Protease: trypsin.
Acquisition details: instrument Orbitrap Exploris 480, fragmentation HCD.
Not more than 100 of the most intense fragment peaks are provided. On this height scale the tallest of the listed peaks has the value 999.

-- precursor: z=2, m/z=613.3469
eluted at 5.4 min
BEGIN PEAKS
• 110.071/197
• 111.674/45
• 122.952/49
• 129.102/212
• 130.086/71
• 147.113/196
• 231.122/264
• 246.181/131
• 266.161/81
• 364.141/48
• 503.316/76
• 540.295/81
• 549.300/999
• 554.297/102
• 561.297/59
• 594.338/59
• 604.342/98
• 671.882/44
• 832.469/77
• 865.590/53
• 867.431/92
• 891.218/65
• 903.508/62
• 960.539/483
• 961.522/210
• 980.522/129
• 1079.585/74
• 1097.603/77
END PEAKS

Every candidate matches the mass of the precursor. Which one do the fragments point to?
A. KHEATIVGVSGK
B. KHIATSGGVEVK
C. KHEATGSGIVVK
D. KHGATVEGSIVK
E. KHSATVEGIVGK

Which one? D, KHGATVEGSIVK.

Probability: 99%
Peaks accounted for:
110.071 imm(H)
129.102 y1-H2O+
130.086 y1-NH3+
147.113 y1+
246.181 y2+
266.161 b2+
503.316 y5+
540.295 b11++
549.300 y11++
594.338 b6+
604.342 parent-H2O++
832.469 y8+
867.431 b9+
903.508 y9+
960.539 y10+
980.522 b10+
1079.585 b11+
1097.603 y11+